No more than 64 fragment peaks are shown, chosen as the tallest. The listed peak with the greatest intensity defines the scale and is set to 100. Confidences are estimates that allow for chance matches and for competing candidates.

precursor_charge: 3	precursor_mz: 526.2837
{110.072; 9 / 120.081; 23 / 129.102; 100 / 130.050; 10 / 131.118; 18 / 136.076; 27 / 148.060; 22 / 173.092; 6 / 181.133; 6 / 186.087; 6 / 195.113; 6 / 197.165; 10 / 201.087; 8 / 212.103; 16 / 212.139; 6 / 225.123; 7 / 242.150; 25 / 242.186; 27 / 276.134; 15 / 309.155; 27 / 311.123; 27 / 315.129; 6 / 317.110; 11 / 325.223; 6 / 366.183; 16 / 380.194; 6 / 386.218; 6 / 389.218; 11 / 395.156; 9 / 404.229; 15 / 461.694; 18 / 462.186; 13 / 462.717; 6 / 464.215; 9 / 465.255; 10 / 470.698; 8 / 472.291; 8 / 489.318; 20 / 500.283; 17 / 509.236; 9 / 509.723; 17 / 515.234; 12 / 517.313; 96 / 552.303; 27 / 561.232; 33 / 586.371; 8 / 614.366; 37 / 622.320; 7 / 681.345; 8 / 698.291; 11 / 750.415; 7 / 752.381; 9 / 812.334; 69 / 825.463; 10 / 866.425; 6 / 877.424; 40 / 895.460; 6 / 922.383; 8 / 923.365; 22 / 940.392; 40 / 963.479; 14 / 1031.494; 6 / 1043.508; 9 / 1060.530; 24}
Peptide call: KFQIPPNAELKYE
Assignment confidence: 99%
Chemical formula: C74H113N17O21
Cleavages seen: 9 of 12
Protein match: Peptidyl-prolyl cis-trans isomerase FKBP4 (FKBP4, Q02790)
Position in protein: 234-246
Stretches of unproven order: K1-Q3, L10-K11
Ions assigned: 120.081 immonium F, 130.050 y1-H2O, 136.076 immonium Y, 148.060 y1, 309.155 PPN internal, 311.123 y2, 315.129 NAE internal, 380.194 PPNA internal, 386.218 b3-H2O, 389.218 FQI internal, 404.229 b3, 489.318 a4, 500.283 b4-NH3, 509.236 PPNAE internal, 517.313 b4, 552.303 y4, 586.371 a5, 614.366 b5, 622.320 PPNAEL internal, 681.345 y5, 752.381 y6, 825.463 b7, 866.425 y7, 963.479 y8, 1043.508 y9-NH3, 1060.530 y9

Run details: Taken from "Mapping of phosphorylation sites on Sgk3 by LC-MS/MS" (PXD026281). The sample comes from Homo sapiens. Experimental condition: strain: HEK 293T cells (expression host); material: purified recombinant Sgk3 protein; extract: GluC digest. The peptides come from proteins digested with Glu-C. Run on Q Exactive. Peaks come from MaxQuant's processed lists, in which most multiply charged fragments are given as 1+.